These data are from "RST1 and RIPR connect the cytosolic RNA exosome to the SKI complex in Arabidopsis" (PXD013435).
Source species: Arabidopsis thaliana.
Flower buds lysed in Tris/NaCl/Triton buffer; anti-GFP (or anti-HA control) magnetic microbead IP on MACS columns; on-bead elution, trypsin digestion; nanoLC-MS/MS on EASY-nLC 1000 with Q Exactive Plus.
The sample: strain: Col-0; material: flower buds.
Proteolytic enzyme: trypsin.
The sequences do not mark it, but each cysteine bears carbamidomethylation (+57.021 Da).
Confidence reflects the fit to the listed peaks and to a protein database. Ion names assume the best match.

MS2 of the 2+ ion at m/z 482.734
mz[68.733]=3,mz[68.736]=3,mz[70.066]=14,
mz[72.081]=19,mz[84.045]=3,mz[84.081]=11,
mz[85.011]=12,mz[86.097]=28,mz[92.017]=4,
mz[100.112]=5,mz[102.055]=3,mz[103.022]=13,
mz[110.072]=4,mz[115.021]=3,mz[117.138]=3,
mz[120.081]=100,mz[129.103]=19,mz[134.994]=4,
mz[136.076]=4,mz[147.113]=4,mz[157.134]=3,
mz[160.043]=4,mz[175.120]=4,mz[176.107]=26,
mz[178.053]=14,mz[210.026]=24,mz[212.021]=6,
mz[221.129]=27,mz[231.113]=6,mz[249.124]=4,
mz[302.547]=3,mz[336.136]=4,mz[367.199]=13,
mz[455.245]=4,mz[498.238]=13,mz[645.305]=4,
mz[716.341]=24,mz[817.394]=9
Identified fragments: 147.113 = y1, 367.199 = y3, 498.238 = y4, 645.305 = y5, 716.341 = y6, 817.394 = y7, 249.124 = b2, 129.103 = y1-18, 231.113 = b2-18, 221.129 = a2, 336.136 = int FMG, 84.081 = Imm-K-17, 120.081 = Imm-F, 136.076 = Imm-Y
Interpretation: FTAFMGYK
Reliability: 99%
Other candidates: none in contention
Modified residues: none
Formula: C47H65N9O11S
Measured neutral mass: 963.453 Da